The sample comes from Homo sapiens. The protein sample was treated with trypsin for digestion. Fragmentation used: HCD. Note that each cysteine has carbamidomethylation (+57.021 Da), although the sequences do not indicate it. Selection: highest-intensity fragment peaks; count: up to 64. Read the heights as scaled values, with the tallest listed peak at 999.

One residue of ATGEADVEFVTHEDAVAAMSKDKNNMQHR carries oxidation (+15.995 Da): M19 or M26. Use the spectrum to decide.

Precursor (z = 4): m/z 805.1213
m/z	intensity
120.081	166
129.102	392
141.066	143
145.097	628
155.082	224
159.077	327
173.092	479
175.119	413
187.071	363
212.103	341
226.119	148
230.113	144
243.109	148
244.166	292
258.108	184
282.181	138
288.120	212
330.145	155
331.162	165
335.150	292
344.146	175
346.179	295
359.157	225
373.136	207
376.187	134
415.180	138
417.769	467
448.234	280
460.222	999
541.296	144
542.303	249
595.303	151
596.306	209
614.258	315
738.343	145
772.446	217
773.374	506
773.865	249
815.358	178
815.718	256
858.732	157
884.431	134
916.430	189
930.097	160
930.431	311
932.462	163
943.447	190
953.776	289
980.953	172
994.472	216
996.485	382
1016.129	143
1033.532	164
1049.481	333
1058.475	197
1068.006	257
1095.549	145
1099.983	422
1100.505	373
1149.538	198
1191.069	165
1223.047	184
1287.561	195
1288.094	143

Modified at M26: ATGEADVEFVTHEDAVAAMSKDKNNM(ox)QHR. Checked against y6+ at 815.358, y7+ at 943.447 and y8+ at 1058.475: M26 fits, no fit for M19.

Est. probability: 99%
Fragment annotation: 145.097 = a2+; 173.092 = b2+; 175.119 = y1+; 212.103 = b3-H2O+; 1049.481 = y18++; 930.431 = y24+++ 13C; 953.776 = y25+++; 815.718 = y21+++; 773.865 = y13++; 359.157 = b4+; 155.082 = b2-H2O+; 288.120 = int TGE; 373.136 = int GEAD; 1149.538 = y20++; 1058.475 = y8+; 943.447 = y7+; 916.430 = y16++; 258.108 = int GEA; 815.358 = y6+; 344.146 = int DVE; 980.953 = y17++; 120.081 = Imm-F; 331.162 = a4+; 930.097 = y24+++; 858.732 = y22+++; 738.343 = y12++; 230.113 = b3+; 415.180 = int EADV; 884.431 = y16-CH4SO++; 376.187 = int VEF